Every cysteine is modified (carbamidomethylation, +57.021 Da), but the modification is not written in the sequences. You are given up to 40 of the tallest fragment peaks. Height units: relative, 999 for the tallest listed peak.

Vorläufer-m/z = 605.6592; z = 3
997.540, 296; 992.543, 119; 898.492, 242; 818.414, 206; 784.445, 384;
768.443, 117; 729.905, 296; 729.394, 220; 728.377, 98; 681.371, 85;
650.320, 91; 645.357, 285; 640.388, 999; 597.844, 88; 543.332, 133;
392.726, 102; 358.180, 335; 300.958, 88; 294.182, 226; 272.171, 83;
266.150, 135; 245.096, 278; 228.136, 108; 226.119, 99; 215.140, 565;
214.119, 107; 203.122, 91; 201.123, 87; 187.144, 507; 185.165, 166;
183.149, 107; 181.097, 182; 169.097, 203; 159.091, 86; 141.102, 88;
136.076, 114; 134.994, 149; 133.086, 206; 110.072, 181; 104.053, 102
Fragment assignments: 543.332 is y5, 272.171 is y5(2+), 640.388 is y6 +P, 768.443 is y7 +Q, 992.543 is y9 +SH, 645.357 is y12(2+) +PSL, 245.096 is b2 +M(ox)P, 358.180 is b3 +L, 181.097 is b2-CH4SO, 294.182 is b3-CH4SO, 266.150 is int PAP, 104.053 is imm(M), 110.072 is imm(H)
Interpretation: M(ox)PLPAPSLSHQPPPAPR(+6) (fairly confident)
Chemical formula: C75[13C]6H129N23O22S
Calculated monoisotopic mass: 1813.9605 Da
Explained intensity: 39%
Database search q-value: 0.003
Source protein: YLP motif-containing protein 1 (YLPM1, P49750)
Taxon: Homo sapiens
Neutral mass: 1813.956 Da

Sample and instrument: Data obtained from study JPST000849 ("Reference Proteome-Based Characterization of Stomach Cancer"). The sample was obtained from Homo sapiens. Sample details: strain: MKN-45; material: cells; health: stomach cancer; fraction: fraction 7. The protease here was trypsin. Fragmentation: HCD; instrument: Q Exactive.